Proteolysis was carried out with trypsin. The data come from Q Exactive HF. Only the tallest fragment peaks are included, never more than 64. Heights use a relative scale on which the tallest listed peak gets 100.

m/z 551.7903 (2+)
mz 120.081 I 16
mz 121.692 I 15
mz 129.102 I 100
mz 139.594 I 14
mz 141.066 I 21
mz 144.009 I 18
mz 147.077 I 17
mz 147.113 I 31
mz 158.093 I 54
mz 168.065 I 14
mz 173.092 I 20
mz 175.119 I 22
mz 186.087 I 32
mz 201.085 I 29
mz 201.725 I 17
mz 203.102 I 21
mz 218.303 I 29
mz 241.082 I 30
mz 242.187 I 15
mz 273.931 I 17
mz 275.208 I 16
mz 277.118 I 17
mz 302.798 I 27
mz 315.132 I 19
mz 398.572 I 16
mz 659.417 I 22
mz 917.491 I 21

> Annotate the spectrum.
129.102	y1-H2O+
147.113	y1+
158.093	a2+
186.087	b2+
275.208	y2+
315.132	b3+
659.417	y6+
917.491	y8+

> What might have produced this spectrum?
NAEEAAEIKK
Posterior probability: 0.99

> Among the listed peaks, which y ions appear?
y1, y2, y6 and y8.